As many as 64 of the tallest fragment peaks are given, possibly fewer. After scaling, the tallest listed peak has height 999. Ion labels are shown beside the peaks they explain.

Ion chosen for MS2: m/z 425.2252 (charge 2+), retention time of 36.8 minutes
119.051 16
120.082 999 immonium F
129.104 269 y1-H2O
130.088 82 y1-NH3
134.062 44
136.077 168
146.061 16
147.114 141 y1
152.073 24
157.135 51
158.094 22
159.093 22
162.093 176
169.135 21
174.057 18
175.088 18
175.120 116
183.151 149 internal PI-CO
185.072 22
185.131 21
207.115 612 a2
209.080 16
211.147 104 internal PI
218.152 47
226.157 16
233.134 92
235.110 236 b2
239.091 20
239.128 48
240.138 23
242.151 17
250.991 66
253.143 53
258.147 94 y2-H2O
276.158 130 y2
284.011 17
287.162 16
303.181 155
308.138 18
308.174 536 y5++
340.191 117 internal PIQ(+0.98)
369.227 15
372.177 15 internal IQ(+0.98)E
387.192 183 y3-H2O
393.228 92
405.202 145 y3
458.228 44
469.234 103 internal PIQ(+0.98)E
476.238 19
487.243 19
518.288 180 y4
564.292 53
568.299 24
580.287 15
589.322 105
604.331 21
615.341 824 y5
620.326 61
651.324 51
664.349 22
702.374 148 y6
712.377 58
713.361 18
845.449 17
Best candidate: FSPIQ(+0.98)EK
Confidence: 99%
Close rivals: none
Mods: deamidation on Q5
Calculated mass: 848.4280 Da
Matched intensity: 72%
Bond coverage: 6 of 6
Species: Homo sapiens

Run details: Organism of origin: Homo sapiens. The proteins underwent trypsin digestion. Fragmentation was carried out by HCD.